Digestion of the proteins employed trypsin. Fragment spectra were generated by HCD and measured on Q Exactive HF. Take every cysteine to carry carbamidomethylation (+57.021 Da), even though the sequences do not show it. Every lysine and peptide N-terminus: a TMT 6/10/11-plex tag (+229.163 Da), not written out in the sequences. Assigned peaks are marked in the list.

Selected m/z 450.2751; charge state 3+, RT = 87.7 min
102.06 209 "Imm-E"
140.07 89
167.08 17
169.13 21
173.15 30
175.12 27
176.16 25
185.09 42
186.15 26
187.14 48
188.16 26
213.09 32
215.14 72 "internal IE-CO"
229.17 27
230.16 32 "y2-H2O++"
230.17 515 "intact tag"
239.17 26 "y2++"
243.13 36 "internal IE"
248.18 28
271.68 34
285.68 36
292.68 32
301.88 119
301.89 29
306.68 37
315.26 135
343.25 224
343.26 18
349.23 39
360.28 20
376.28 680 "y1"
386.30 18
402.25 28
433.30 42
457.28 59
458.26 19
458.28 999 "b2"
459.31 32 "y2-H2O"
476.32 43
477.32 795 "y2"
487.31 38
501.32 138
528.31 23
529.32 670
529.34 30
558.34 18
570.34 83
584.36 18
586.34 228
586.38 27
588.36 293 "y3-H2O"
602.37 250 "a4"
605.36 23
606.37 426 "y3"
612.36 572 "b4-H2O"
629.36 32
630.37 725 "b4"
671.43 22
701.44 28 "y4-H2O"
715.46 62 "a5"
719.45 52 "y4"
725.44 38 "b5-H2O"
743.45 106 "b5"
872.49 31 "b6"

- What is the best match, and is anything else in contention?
  EVTAIETK (85%); or EVATIETK (10%)
The order of two neighbouring residues is in doubt.

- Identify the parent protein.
  Structural maintenance of chromosomes protein 1A (Smc1a, Q9CU62), residues 911 to 918.

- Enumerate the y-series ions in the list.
  y1, y2, y3 and y4.